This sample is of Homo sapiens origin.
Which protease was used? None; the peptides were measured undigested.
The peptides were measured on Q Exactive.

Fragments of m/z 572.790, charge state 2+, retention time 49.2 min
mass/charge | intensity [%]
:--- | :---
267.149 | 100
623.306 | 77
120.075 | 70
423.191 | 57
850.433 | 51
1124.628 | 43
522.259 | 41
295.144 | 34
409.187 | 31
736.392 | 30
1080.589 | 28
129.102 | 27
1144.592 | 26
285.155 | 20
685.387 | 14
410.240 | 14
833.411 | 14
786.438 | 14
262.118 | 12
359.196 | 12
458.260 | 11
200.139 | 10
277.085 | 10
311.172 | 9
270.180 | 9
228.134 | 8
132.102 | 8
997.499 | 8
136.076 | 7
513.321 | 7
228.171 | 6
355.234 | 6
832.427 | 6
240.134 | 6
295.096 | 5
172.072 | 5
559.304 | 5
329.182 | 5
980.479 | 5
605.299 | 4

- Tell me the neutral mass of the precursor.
  1143.565 Da [(m/z − 1.00728) × 2].

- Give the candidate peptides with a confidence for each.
  FFNLTVKEM(+15.99)
Reliability: confident, 99%

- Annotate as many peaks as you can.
  200.139 internal-NL-CO
228.134 internal-NL
228.171 internal-VK
262.118 internal-FN
267.149 a2
277.085 y2-H2O
295.096 y2
295.144 b2
311.172 internal-NLT-H2O
329.182 internal-NLT
409.187 b3
423.191 y3
458.260 y4-CH4SO
522.259 y4
559.304 y5-CH4SO
623.306 y5
736.392 y6
786.438 y7-CH4SO
832.427 y7-H2O
833.411 y7-NH3
850.433 y7
980.479 y8-NH3
997.499 y8

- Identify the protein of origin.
  Kinesin-like protein KIF20A (KIF20A, O95235), residues 136 to 144.

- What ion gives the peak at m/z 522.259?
  The ion at m/z 522.259 is y4, corresponding to the last 4 residues (VKEM), charge 1+.

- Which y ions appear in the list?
  y2, y3, y4, y5, y6, y7 and y8.